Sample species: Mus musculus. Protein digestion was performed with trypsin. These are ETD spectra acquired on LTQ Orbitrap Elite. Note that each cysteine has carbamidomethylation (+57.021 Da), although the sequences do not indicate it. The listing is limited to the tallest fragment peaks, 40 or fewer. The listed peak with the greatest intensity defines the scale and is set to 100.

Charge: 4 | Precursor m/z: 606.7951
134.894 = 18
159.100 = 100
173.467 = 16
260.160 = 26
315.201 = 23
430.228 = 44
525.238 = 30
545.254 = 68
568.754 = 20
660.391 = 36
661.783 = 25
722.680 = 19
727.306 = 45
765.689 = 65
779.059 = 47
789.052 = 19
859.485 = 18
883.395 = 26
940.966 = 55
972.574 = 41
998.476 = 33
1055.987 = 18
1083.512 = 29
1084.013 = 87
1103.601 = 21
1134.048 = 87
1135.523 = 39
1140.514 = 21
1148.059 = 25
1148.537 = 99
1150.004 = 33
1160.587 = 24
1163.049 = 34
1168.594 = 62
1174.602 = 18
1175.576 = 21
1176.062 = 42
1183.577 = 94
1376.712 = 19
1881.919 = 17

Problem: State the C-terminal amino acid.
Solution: It is arginine (R).

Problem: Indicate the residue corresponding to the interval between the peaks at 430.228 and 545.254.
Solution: For a gap of 115.026, the match is aspartate (D), with residue mass 115.027.

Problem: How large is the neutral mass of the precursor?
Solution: It comes to 2423.151 Da, via (m/z − 1.00728) × 4.

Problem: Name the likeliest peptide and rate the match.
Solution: LESIISGAALMADSSCTRDDRR (0.99)

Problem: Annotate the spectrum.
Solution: 159.100 z1; 260.160 c2; 315.201 z2; 430.228 z3; 525.238 z8 2+; 545.254 z4; 568.754 z9 2+; 660.391 c6; 661.783 z11 2+; 722.680 z20 3+; 727.306 z12 2+; 765.689 z21 3+; 859.485 c9; 883.395 z16 2+; 940.966 c18 2+; 972.574 c10; 998.476 c19 2+; 1055.987 c20 2+; 1083.512 z20 2+; 1103.601 c11; 1134.048 c21 2+; 1376.712 c14

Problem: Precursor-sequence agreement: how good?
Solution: The error is -0.8 ppm relative to the theoretical m/z of 606.7956.

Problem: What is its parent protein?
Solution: Catenin alpha-1 (Ctnna1, P26231), residues 309 to 330 (shared; other genes: 1).

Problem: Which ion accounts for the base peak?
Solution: m/z 159.100 is assigned as z1, that is, the last residue (R), charge 1+.